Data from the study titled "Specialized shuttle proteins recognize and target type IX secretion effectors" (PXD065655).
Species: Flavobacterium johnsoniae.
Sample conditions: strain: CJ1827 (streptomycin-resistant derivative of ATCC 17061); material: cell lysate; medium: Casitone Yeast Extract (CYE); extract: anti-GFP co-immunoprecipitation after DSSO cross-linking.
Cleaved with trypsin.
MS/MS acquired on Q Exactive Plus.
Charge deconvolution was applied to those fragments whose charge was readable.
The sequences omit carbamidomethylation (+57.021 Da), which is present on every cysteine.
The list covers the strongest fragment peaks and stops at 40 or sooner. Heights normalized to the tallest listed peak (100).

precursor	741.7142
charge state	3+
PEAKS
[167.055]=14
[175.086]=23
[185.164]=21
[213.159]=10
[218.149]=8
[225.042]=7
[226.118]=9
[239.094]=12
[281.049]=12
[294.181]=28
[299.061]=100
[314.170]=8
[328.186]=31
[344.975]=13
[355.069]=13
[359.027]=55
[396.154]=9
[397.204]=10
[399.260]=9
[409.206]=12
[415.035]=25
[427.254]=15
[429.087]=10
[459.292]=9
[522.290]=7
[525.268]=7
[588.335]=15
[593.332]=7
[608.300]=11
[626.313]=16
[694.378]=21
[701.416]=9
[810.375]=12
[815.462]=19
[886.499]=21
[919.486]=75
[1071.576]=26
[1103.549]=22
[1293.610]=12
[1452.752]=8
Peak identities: 218.149 y2 | 459.292 y5 | 588.335 y6 | 701.416 y7 | 815.462 y8 | 886.499 y9 | 1071.576 y11 | 810.375 b7 | 396.154 b3-H2O
Peptide candidates:
#1 YSYPGIEQTLNAANLEAAVAK [probable, 90%]
Chemical formula: C99H155N25O33; Monoisotopic mass: 2222.1219 Da; Share of listed intensity explained: 17%; Bond coverage: 8 of 20; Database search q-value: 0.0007; Source protein: RagB/SusD domain protein (Fjoh_0404, A5FMX2); Protein positions: 453-473; Precursor neutral mass: 2222.121 Da; Residues whose order the peaks leave open: Y1-E7, Q8-L10, N11-A12, A17-V19, A20-K21